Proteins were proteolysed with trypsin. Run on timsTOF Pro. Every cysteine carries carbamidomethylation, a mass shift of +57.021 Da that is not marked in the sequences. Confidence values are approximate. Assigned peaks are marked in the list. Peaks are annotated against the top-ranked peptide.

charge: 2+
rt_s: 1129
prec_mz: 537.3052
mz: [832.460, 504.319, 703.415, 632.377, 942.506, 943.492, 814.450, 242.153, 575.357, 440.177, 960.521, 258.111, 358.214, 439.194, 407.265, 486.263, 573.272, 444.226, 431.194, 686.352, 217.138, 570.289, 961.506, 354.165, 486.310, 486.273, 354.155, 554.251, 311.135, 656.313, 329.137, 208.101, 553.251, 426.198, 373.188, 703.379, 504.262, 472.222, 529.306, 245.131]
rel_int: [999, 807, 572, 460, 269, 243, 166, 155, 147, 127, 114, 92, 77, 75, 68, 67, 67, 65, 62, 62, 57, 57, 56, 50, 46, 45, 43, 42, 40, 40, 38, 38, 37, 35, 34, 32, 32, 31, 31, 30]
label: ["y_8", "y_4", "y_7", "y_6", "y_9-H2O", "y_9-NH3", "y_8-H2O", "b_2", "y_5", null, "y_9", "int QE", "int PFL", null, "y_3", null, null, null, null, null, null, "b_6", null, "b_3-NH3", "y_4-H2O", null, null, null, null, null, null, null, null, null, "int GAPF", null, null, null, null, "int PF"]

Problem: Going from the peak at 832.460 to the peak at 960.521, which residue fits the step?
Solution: Peak-to-peak difference 128.061; matches glutamine (Q), residue mass 128.059.

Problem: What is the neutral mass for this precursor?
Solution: 1072.596 Da [(m/z − 1.00728) × 2].

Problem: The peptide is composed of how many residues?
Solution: It contains 10 residues.

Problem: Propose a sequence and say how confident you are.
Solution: LQEAGAPFLK
Posterior probability: 0.99

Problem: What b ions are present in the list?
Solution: b2 and b6.